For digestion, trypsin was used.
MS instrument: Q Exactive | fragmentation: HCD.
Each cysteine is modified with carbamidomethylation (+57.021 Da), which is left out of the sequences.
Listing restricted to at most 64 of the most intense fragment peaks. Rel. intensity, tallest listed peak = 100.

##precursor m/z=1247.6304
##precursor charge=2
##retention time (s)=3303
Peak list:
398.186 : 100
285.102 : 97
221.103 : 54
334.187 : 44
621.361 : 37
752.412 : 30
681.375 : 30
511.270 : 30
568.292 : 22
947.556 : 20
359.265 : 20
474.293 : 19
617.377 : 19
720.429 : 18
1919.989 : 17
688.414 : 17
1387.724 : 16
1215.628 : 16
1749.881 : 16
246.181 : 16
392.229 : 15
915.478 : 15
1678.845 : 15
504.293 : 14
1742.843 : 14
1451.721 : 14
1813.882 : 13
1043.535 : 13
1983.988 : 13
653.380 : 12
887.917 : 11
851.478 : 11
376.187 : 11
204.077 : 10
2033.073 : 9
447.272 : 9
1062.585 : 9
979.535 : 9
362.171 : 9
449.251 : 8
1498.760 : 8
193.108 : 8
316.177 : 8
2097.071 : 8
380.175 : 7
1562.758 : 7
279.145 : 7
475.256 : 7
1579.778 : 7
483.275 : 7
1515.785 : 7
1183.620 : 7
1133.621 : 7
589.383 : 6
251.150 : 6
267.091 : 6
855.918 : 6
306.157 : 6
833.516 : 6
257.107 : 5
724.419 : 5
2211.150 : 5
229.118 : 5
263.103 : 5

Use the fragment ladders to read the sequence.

The precursor sits at m/z 1247.6304 with charge 2+, so the neutral mass is 2493.246 Da.

The y series goes from the C-terminus, and its starting value is water plus a proton (19.018):
y2 246.181: +227.163 = a gap (could be K + V, in either order)
y3 359.265: +113.084 = L/I
y4 474.293: +115.028 = D
y5 621.361: +147.068 = F
y6 720.429: +99.068 = V
y7 833.516: +113.087 = L/I
y8 947.556: +114.040 = N
y9 1062.585: +115.029 = D
y10 1133.621: +71.036 = A
y? 1451.721: +318.100 = an unresolved gap
y? 1579.778: +128.057 = Q
y? 1742.843: +163.065 = Y
y? 1813.882: +71.039 = A
y? 1983.988: +170.106 = a gap (could be A + V, or G + L/I, in either order)
y? 2097.071: +113.083 = L/I
MH+ minus the last y ion: 397.18 = an unresolved gap

Here is the b series, read from the N-terminus and starting from a proton (1.007):
b2 285.102: +284.095 = a gap (could be H + M(+15.99), in either order)
b3 398.186: +113.084 = L/I
b4 511.270: +113.084 = L/I
b5 568.292: +57.022 = G
b6 681.375: +113.083 = L/I
b7 752.412: +71.037 = A
b8 915.478: +163.066 = Y
b9 1043.535: +128.057 = Q

The steps fix (284.095 Da)LLGLAYQ(318.100 Da)ADNLVFDL(227.163 Da), where a mass stands for residues that they leave open. I and L are not distinguished.

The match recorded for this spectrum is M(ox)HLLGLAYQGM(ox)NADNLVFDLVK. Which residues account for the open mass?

284.095 Da is M(ox)H, whose residues add up to 284.094.
318.100 Da is GM(ox)N, whose residues add up to 318.100.
227.163 Da is VK, whose residues add up to 227.163.
Whole peptide: calculated 2493.240 Da, measured 2493.246.

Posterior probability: 0.99
Marked peaks:
246.181: y2
359.265: y3
474.293: y4
621.361: y5
720.429: y6
833.516: y7
947.556: y8
1062.585: y9
1133.621: y10
1451.721: y13
1579.778: y14
1742.843: y15
1813.882: y16
1983.988: y18
2097.071: y19
285.102: b2
398.186: b3
511.270: b4
568.292: b5
681.375: b6
752.412: b7
915.478: b8
1043.535: b9
887.917: b16 2+
1387.724: y13-CH4SO
1515.785: y14-CH4SO
1562.758: y14-NH3
1678.845: y15-CH4SO
1749.881: y16-CH4SO
1919.989: y18-CH4SO
2033.073: y19-CH4SO
221.103: b2-CH4SO
267.091: b2-H2O
334.187: b3-CH4SO
380.175: b3-H2O
447.272: b4-CH4SO
504.293: b5-CH4SO
617.377: b6-CH4SO
688.414: b7-CH4SO
851.478: b8-CH4SO
979.535: b9-CH4SO
257.107: a2
483.275: a4
653.380: a6
724.419: a7
1215.628: prec-CH4SO 2+
229.118: internal DL
251.150: internal HL
263.103: internal FD
362.171: internal VFD
376.187: internal FDL
475.256: internal LVFD